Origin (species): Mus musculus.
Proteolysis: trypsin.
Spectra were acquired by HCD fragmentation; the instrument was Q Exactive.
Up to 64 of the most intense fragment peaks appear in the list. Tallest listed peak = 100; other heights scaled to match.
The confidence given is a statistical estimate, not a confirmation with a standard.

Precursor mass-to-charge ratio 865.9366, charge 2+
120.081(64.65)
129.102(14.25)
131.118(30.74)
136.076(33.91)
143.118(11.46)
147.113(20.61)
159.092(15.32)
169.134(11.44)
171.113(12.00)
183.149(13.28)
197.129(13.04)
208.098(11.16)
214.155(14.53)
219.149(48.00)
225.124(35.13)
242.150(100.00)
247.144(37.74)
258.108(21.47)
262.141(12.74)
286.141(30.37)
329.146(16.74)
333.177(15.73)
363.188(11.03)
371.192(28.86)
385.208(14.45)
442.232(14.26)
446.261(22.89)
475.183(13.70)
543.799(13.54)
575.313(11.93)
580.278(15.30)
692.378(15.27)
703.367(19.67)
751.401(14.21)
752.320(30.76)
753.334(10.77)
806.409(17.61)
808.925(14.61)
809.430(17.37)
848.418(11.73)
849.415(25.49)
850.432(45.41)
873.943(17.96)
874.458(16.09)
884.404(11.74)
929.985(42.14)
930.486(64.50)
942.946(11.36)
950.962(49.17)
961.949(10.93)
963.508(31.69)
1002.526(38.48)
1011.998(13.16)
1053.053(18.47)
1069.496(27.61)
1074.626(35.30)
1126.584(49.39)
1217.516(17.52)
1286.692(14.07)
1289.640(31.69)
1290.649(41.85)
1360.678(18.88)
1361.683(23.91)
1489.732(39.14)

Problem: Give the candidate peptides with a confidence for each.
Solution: LQEAYYIFQELADK
How sure: high, 99%
Lower-ranked matches: none

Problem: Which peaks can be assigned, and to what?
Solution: 120.081 -> F immonium, 129.102 -> y1-H2O, 136.076 -> Y immonium, 147.113 -> y1, 214.155 -> a2, 225.124 -> b2-NH3, 242.150 -> b2, 262.141 -> y2, 329.146 -> int(QEA), 333.177 -> y3, 371.192 -> b3, 442.232 -> b4, 446.261 -> y4, 575.313 -> y5, 703.367 -> y6, 850.432 -> y7, 963.508 -> y8, 1126.584 -> y9, 1289.640 -> y10, 1290.649 -> y10 iso1, 1360.678 -> y11, 1361.683 -> y11 iso1, 1489.732 -> y12

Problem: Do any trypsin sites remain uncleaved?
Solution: There are none.

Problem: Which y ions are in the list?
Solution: y1, y2, y3, y4, y5, y6, y7, y8, y9, y10, y11 and y12.

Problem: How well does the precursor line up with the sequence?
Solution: Theoretical m/z 865.9354; mass error +1.4 ppm.